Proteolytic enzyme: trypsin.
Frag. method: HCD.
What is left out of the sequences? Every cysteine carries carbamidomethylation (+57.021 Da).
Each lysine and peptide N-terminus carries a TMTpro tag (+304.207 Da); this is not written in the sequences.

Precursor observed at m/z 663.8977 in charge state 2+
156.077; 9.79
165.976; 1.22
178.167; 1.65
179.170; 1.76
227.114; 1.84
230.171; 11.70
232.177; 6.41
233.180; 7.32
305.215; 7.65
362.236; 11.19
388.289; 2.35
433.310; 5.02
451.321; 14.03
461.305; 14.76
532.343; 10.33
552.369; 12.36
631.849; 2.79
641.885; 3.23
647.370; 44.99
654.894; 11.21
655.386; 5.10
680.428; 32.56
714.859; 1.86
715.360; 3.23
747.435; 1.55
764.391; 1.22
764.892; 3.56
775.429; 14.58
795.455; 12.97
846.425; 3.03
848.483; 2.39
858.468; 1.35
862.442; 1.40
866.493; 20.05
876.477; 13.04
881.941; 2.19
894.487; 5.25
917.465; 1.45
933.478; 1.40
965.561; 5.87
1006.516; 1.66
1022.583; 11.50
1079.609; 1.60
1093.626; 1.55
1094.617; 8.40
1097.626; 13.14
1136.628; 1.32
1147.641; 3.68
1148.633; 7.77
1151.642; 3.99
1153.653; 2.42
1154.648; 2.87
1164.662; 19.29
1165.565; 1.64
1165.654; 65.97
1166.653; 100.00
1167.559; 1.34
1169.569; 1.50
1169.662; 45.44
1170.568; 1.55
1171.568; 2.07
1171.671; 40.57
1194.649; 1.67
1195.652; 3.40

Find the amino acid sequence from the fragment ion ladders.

The precursor is at m/z 663.8977, its charge is 2+, and its neutral mass is 1325.781 Da.

y series (read from the C-terminus; start 19.018, water plus a proton):
y1 451.321: +432.303 = K(+304.21)
y2 552.369: +101.048 = T
y3 680.428: +128.059 = Q
y4 795.455: +115.027 = D
y5 866.493: +71.038 = A
y6 965.561: +99.068 = V
From the last y ion up to MH+: 361.23 = G with the terminal +304.21

Take a proton (1.007) as the start and read the b series from the N-terminus:
b1 362.236: +361.229 = G with the terminal +304.21
b2 461.305: +99.069 = V
b3 532.343: +71.038 = A
b4 647.370: +115.027 = D
b5 775.429: +128.059 = Q
b6 876.477: +101.048 = T
From: last b ion; to: whole peptide (MH+ - H2O); difference: 432.30 = K(+304.21)

The matched peptide is GVADQTK, calculated mass 1325.780 Da.

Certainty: very high
What each peak is:
305.215,whole tag
362.236,b1
433.310,a2
451.321,y1
461.305,b2
532.343,b3
552.369,y2
647.370,b4
654.894,parent-H2O^2
655.386,parent-NH3^2
680.428,y3
747.435,a5
775.429,b5
795.455,y4
848.483,y5-H2O
858.468,b6-H2O
866.493,y5
876.477,b6
965.561,y6